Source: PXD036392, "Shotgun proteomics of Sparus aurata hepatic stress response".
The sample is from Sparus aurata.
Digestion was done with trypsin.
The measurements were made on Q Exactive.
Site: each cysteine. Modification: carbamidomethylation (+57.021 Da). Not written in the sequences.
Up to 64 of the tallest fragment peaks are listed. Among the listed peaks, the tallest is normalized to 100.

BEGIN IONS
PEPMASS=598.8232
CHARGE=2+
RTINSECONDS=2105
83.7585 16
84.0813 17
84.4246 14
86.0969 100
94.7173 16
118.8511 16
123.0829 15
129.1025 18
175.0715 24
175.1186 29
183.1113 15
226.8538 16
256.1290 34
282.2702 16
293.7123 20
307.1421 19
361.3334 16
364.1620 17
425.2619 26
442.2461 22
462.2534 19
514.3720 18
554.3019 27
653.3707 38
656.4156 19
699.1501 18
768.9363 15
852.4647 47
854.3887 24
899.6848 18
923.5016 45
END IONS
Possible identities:
  SSVAAQVEHLR (0.99)
Modified residues: none; Chemical formula: C50H85N17O17; Calculated monoisotopic mass: 1195.6309 Da; Precursor mass error: +0.8 ppm; Cleavages seen: 7 of 10; Source protein: Argininosuccinate lyase (ASL, A0A671W5Y1); Taxon: Sparus aurata; Measured neutral mass: 1195.632 Da
Fragment assignments:
175.1186	y1
425.2619	y3
554.3019	y4
653.3707	y5
852.4647	y7
923.5016	y8
462.2534	y8^2+
175.0715	b2
256.1290	b3-H2O
86.0969	immonium L/I